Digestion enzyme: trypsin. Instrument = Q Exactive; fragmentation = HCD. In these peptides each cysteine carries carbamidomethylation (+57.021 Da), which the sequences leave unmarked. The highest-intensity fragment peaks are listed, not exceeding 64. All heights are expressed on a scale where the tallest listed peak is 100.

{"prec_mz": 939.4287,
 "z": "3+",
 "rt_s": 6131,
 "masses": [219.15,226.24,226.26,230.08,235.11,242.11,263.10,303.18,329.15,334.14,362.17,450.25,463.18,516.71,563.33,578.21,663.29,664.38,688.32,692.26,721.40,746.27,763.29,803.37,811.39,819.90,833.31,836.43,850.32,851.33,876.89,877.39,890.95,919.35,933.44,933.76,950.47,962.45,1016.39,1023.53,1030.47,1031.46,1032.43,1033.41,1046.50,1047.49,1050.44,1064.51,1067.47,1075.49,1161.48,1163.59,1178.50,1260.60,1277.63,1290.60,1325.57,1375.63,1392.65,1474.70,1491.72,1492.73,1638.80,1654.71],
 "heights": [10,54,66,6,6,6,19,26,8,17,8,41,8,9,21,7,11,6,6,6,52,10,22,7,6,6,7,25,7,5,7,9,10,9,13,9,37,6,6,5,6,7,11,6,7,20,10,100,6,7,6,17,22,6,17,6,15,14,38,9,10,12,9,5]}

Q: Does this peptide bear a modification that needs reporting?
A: None to report.

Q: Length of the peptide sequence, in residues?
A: Residues: 25.

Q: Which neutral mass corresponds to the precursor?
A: Using (m/z − 1.00728) × 3, the mass is 2815.264 Da.

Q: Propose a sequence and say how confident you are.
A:
#1 FDAEDNASSLQFVDNVNNDGTLFQR, confident

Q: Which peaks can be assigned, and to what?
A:
230.08: internal DN
235.11: a2
263.10: b2
303.18: y2
329.15: internal VDN
334.14: b3
362.17: internal FVD
450.25: y3
463.18: b4
563.33: y4
578.21: b5
664.38: y5
688.32: y12-NH3^2+
692.26: b6
721.40: y6
746.27: b7-NH3
763.29: b7
811.39: y14-NH3^2+
819.90: y14^2+
836.43: y7
850.32: b8
919.35: b9-H2O
933.76: precursor-NH3^3+
950.47: y8
1032.43: b10-H2O
1033.41: b10-NH3
1046.50: y9-H2O
1047.49: y9-NH3
1050.44: b10
1064.51: y9
1161.48: b11-NH3
1163.59: y10
1178.50: b11
1260.60: y11-NH3
1277.63: y11
1325.57: b12
1375.63: y12-NH3
1392.65: y12
1474.70: y13-NH3
1491.72: y13
1492.73: y13 13C
1638.80: y14

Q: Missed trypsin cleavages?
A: None.